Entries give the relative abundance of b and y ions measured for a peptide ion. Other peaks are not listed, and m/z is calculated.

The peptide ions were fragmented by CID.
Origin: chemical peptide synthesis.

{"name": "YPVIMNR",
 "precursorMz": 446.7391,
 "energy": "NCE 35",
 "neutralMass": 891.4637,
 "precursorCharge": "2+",
 "mz": [175.119, 261.123, 267.147, 289.162, 316.681, 360.192, 365.207, 420.202, 473.276, 533.286, 604.316, 632.355, 718.359, 729.408],
 "intensity": [1, 21, 1, 4, 4, 17, 100, 31, 7, 50, 2, 64, 1, 16],
 "ion": ["y1", "b2", "y4++", "y2", "y5++", "b3", "y6++", "y3", "b4", "y4", "b5", "y5", "b6", "y6"]}

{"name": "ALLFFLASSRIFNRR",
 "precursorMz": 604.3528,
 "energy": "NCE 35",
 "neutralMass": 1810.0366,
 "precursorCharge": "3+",
 "mz": [175.119, 185.128, 223.135, 296.669, 298.213, 331.220, 353.211, 431.262, 445.263, 445.281, 474.778, 518.294, 553.812, 553.821, 592.331, 592.349, 610.355, 610.364, 683.889, 683.898, 705.415, 705.433, 757.423, 776.471, 813.965, 818.970, 861.517, 863.503, 870.507, 948.549, 950.535, 1035.581, 1106.618, 1106.636, 1219.702, 1219.720, 1480.831],
 "intensity": [4, 6, 1, 2, 10, 1, 1, 3, 5, 5, 4, 16, 24, 24, 12, 12, 5, 5, 56, 56, 4, 4, 74, 11, 100, 12, 2, 2, 3, 1, 1, 1, 1, 1, 1, 1, 1],
 "ion": ["y1", "b2", "y3++", "y4++", "b3", "y2", "y5++", "y6++", "y3", "b4", "y7++", "y8++", "y9++", "b10++", "y4", "b5", "y10++", "b11++", "y11++", "b12++", "y5", "b6", "y12++", "b7", "y13++", "b14++", "y6", "b8", "y14++", "y7", "b9", "y8", "y9", "b10", "y10", "b11", "b13"]}

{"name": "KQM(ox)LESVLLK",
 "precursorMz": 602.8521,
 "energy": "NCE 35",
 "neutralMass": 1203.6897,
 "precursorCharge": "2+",
 "mz": [257.161, 260.197, 280.194, 367.181, 373.281, 401.258, 404.196, 416.715, 472.349, 473.257, 474.775, 517.280, 529.799, 538.805, 559.381, 646.323, 688.424, 733.355, 801.508, 832.423, 945.507, 948.543, 1058.591, 1076.602],
 "intensity": [6, 26, 1, 1, 21, 1, 3, 5, 10, 8, 1, 4, 100, 44, 40, 11, 24, 5, 29, 28, 49, 42, 42, 40],
 "ion": ["b2", "y2", "y5++", "b6++", "y3", "y7++", "b3", "b7++", "y4", "b8++", "y8++", "b4", "b9++", "y9++", "y5", "b5", "y6", "b6", "y7", "b7", "b8", "y8", "b9", "y9"]}

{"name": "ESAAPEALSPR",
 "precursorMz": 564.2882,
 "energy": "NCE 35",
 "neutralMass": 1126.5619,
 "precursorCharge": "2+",
 "mz": [175.119, 217.082, 272.166, 272.172, 288.119, 359.156, 359.204, 385.214, 420.732, 456.209, 456.251, 472.288, 543.325, 585.251, 656.289, 672.367, 769.373, 769.420, 840.457, 856.405, 911.495, 953.457, 998.527],
 "intensity": [2, 1, 13, 13, 5, 58, 58, 51, 5, 3, 3, 9, 8, 1, 2, 2, 100, 100, 5, 6, 4, 1, 1],
 "ion": ["y1", "b2", "y5++", "y2", "b3", "b4", "y3", "y7++", "y8++", "b5", "y9++", "y4", "y5", "b6", "b7", "y6", "b8", "y7", "y8", "b9", "y9", "b10", "y10"]}

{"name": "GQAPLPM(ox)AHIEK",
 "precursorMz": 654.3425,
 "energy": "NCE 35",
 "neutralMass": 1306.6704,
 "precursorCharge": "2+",
 "mz": [186.087, 257.124, 276.155, 354.177, 372.689, 389.239, 421.215, 460.226, 467.261, 477.758, 526.284, 526.298, 561.802, 564.314, 581.290, 597.336, 625.832, 711.349, 744.371, 782.387, 841.424, 919.445, 954.508, 1032.530, 1051.560, 1122.598, 1161.572],
 "intensity": [3, 12, 2, 1, 1, 4, 15, 1, 12, 2, 100, 100, 69, 1, 2, 6, 2, 1, 1, 3, 62, 3, 4, 6, 59, 10, 7],
 "ion": ["b2", "b3", "y2", "b4", "y6++", "y3", "y7++", "b9++", "b5", "y8++", "y9++", "y4", "y10++", "b6", "b11++", "y5", "y11++", "b7", "y6", "b8", "y7", "b9", "y8", "b10", "y9", "y10", "b11"]}

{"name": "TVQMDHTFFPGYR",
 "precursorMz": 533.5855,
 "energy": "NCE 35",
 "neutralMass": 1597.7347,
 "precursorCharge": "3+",
 "mz": [175.119, 198.106, 201.123, 246.632, 320.166, 329.182, 338.182, 393.700, 395.204, 407.182, 444.224, 460.222, 480.716, 492.257, 512.754, 554.250, 570.267, 575.249, 602.776, 631.287, 635.787, 639.325, 699.817, 712.308, 749.351, 786.393, 813.356, 887.441, 960.424, 1024.500, 1107.493, 1139.527],
 "intensity": [1, 1, 9, 5, 3, 2, 1, 1, 2, 1, 1, 1, 2, 12, 2, 5, 2, 1, 1, 1, 7, 4, 100, 1, 1, 1, 1, 1, 2, 1, 2, 1],
 "ion": ["y1", "y3++", "b2", "y4++", "y5++", "b3", "y2", "y6++", "y3", "b7++", "y7++", "b4", "b8++", "y4", "y8++", "b9++", "y9++", "b5", "b10++", "b11++", "y10++", "y5", "y11++", "b6", "y12++", "y6", "b7", "y7", "b8", "y8", "b9", "y9"]}

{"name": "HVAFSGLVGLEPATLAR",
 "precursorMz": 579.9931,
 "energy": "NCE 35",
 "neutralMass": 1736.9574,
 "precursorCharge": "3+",
 "mz": [175.119, 180.124, 228.124, 237.135, 246.156, 266.166, 300.150, 308.172, 314.692, 356.692, 359.240, 379.214, 406.227, 434.737, 435.756, 455.240, 460.288, 464.267, 491.279, 513.801, 531.325, 542.272, 555.801, 570.343, 599.294, 604.327, 628.378, 642.370, 690.370, 712.378, 715.904, 746.912, 751.422, 757.420, 782.430, 811.446, 868.468, 870.504, 927.526, 981.552, 1026.594, 1110.594, 1501.837],
 "intensity": [3, 1, 2, 1, 3, 1, 6, 1, 12, 3, 3, 4, 13, 10, 10, 7, 5, 15, 29, 11, 4, 12, 100, 41, 4, 2, 74, 4, 10, 18, 2, 11, 2, 32, 5, 20, 14, 5, 10, 3, 1, 4, 1],
 "ion": ["y1", "y3++", "b4++", "b2", "y2", "y5++", "b6++", "b3", "y6++", "b7++", "y3", "y7++", "b8++", "b9++", "y8++", "b4", "y4", "y9++", "b10++", "y10++", "y5", "b5", "b11++", "y11++", "b6", "b12++", "y6", "y13++", "b14++", "b7", "y14++", "b15++", "y15++", "y7", "b16++", "b8", "b9", "y8", "y9", "b10", "y10", "b11", "y15"]}

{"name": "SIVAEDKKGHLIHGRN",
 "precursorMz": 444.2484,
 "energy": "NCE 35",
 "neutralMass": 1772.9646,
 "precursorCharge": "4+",
 "mz": [133.061, 145.085, 199.447, 201.123, 237.142, 242.125, 282.828, 289.162, 291.168, 298.667, 300.192, 301.835, 310.175, 344.533, 346.183, 355.209, 371.229, 372.200, 387.232, 425.574, 431.250, 436.248, 452.249, 464.759, 468.588, 476.937, 483.242, 492.267, 495.944, 500.271, 516.297, 525.290, 533.288, 547.978, 562.985, 580.344, 589.830, 596.326, 615.298, 637.857, 646.372, 702.379, 709.410, 737.897, 743.393, 743.412, 787.432, 871.488],
 "intensity": [1, 1, 1, 3, 1, 1, 1, 1, 1, 1, 1, 1, 1, 1, 1, 1, 1, 1, 6, 1, 1, 5, 1, 1, 1, 1, 1, 11, 1, 1, 1, 100, 1, 1, 1, 1, 1, 1, 1, 1, 1, 1, 1, 1, 1, 1, 1, 1],
 "ion": ["y1", "y2++", "y5+++", "b2", "y6+++", "y4++", "y7+++", "y2", "b8+++", "y5++", "b3", "y8+++", "b9+++", "y9+++", "y3", "y6++", "b4", "b7++", "y10+++", "y11+++", "b12+++", "b8++", "y8++", "b9++", "y12+++", "b13+++", "y4", "y13+++", "b14+++", "b5", "y9++", "y14+++", "b10++", "b15+++", "y15+++", "y10++", "b11++", "y5", "b6", "y11++", "b12++", "y12++", "y6", "y13++", "b7", "b14++", "y14++", "b8"]}

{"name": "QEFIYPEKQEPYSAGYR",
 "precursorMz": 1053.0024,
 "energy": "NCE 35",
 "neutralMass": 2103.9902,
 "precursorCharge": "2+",
 "mz": [338.182, 395.204, 405.177, 466.241, 471.719, 518.261, 553.273, 599.796, 646.812, 664.318, 681.324, 695.338, 712.844, 716.336, 778.377, 794.376, 813.389, 820.386, 850.918, 855.904, 907.420, 924.452, 942.432, 1035.515, 1070.490, 1163.573, 1198.585, 1292.616, 1327.628, 1389.668, 1424.680, 1552.732, 1587.744, 1700.828, 1710.801, 1767.822, 1847.896, 1930.886],
 "intensity": [1, 3, 9, 2, 1, 4, 4, 2, 1, 8, 4, 1, 24, 1, 1, 20, 46, 1, 6, 1, 2, 29, 14, 25, 16, 1, 15, 7, 2, 1, 100, 1, 22, 1, 1, 1, 1, 1],
 "ion": ["y2", "y3", "b3", "y4", "y8++", "b4", "y5", "y10++", "b10++", "y11++", "b5", "b11++", "y12++", "y6", "b6", "y13++", "y7", "b13++", "y14++", "b14++", "b7", "y15++", "y8", "b8", "y9", "b9", "y10", "b10", "y11", "b11", "y12", "b12", "y13", "y14", "b14", "b15", "y15", "b16"]}

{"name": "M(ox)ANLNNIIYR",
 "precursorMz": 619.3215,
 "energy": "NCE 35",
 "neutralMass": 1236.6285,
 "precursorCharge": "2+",
 "mz": [175.119, 219.080, 333.123, 338.182, 339.700, 446.207, 451.266, 453.264, 510.285, 560.250, 564.350, 674.293, 678.393, 787.377, 792.436, 900.461, 905.520, 1019.563, 1063.524, 1090.600],
 "intensity": [3, 25, 20, 94, 1, 35, 100, 1, 9, 14, 30, 9, 42, 33, 93, 25, 58, 71, 15, 7],
 "ion": ["y1", "b2", "b3", "y2", "y5++", "b4", "y3", "y7++", "y8++", "b5", "y4", "b6", "y5", "b7", "y6", "b8", "y7", "y8", "b9", "y9"]}

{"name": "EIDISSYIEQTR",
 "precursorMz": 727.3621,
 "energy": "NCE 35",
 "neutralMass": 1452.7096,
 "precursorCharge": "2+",
 "mz": [243.134, 276.167, 358.161, 404.225, 405.211, 471.245, 492.243, 533.268, 558.277, 606.299, 645.309, 646.352, 662.841, 808.372, 809.415, 896.447, 921.456, 983.479, 1050.499, 1096.563, 1178.558, 1211.590, 1279.605],
 "intensity": [3, 9, 12, 19, 4, 11, 1, 61, 10, 4, 4, 51, 2, 11, 35, 44, 12, 100, 5, 7, 4, 16, 3],
 "ion": ["b2", "y2", "b3", "y3", "y6++", "b4", "y8++", "y4", "b5", "y10++", "b6", "y5", "y11++", "b7", "y6", "y7", "b8", "y8", "b9", "y9", "b10", "y10", "b11"]}

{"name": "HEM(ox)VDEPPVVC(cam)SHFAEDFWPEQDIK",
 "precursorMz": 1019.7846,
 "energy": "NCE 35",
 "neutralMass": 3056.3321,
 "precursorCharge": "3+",
 "mz": [314.623, 316.666, 365.193, 375.224, 379.145, 414.144, 458.232, 476.197, 503.282, 513.213, 525.732, 575.266, 628.240, 632.325, 655.281, 689.320, 698.797, 729.378, 757.282, 767.327, 831.383, 840.861, 854.335, 876.379, 915.457, 940.901, 951.388, 954.915, 998.414, 1004.449, 1050.456, 1053.983, 1062.526, 1071.948, 1102.510, 1149.525, 1151.036, 1164.988, 1177.552, 1213.514, 1215.557, 1273.071, 1278.036, 1306.595, 1309.555, 1322.605, 1342.065, 1377.632, 1396.123, 1396.587, 1399.578, 1456.120, 1460.644, 1524.701, 1533.646, 1661.759, 1680.714, 1748.792, 1751.752, 1880.794, 1908.822, 1995.821],
 "intensity": [1, 1, 1, 4, 1, 3, 2, 2, 4, 7, 2, 3, 23, 3, 1, 3, 3, 67, 32, 12, 10, 23, 6, 19, 23, 18, 3, 11, 40, 15, 11, 3, 31, 28, 4, 10, 100, 92, 17, 5, 25, 20, 5, 14, 6, 15, 5, 28, 41, 41, 37, 5, 4, 15, 1, 3, 2, 2, 1, 1, 2, 1],
 "ion": ["b5++", "y5++", "y6++", "y3", "b6++", "b3", "y7++", "b8++", "y4", "b4", "b9++", "b10++", "b5", "y5", "b11++", "y11++", "b12++", "y6", "b6", "b13++", "y13++", "b14++", "b7", "b15++", "y7", "b16++", "b8", "y15++", "b17++", "y16++", "b9", "y17++", "y8", "b18++", "y18++", "b10", "y19++", "b19++", "y9", "b20++", "y20++", "y21++", "b21++", "y10", "b11", "y22++", "b22++", "y11", "y23++", "b12", "b23++", "b24++", "y24++", "y12", "b13", "y13", "b14", "y14", "b15", "b16", "y15", "b17"]}

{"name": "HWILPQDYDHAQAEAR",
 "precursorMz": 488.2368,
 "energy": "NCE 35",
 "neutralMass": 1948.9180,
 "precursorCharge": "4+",
 "mz": [175.119, 188.103, 219.118, 223.622, 246.156, 261.468, 275.660, 287.651, 323.169, 324.146, 324.187, 354.165, 375.199, 388.216, 391.699, 392.507, 435.872, 437.230, 445.730, 446.236, 449.212, 467.544, 502.237, 505.239, 525.916, 527.261, 530.744, 542.934, 550.314, 568.930, 574.294, 584.775, 588.257, 592.609, 645.331, 647.366, 652.287, 653.304, 688.823, 700.813, 752.852, 757.355, 775.425, 782.390, 788.371, 813.897, 852.892, 888.410, 890.452, 897.417, 1168.542],
 "intensity": [1, 1, 1, 1, 1, 2, 4, 1, 1, 4, 4, 1, 1, 13, 1, 3, 1, 11, 2, 3, 6, 100, 1, 2, 1, 1, 16, 1, 45, 1, 2, 1, 37, 1, 1, 2, 12, 2, 1, 24, 1, 1, 1, 1, 1, 1, 1, 1, 1, 1, 1],
 "ion": ["y1", "y3++", "b3++", "y4++", "y2", "y7+++", "b4++", "y5++", "y6++", "b2", "b5++", "y9+++", "y3", "b6++", "y7++", "y10+++", "b10+++", "b3", "b7++", "y4", "y8++", "y12+++", "b12+++", "y13+++", "b13+++", "b8++", "y9++", "y14+++", "b4", "b14+++", "y5", "b9++", "y10++", "b15+++", "y6", "b5", "y11++", "b10++", "b11++", "y12++", "b12++", "y13++", "b6", "y7", "b13++", "y14++", "b14++", "b15++", "b7", "y8", "b9"]}

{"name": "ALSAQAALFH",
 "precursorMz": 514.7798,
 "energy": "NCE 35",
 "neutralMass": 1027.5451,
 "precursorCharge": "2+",
 "mz": [156.077, 185.128, 272.160, 303.145, 343.198, 343.685, 416.229, 422.719, 471.256, 479.261, 487.266, 542.293, 558.303, 613.330, 686.362, 726.414, 757.399, 844.431, 873.483],
 "intensity": [5, 16, 8, 18, 5, 5, 39, 29, 16, 4, 36, 12, 35, 29, 30, 9, 14, 100, 6],
 "ion": ["y1", "b2", "b3", "y2", "b4", "y6++", "y3", "y8++", "b5", "y9++", "y4", "b6", "y5", "b7", "y6", "b8", "y7", "y8", "b9"]}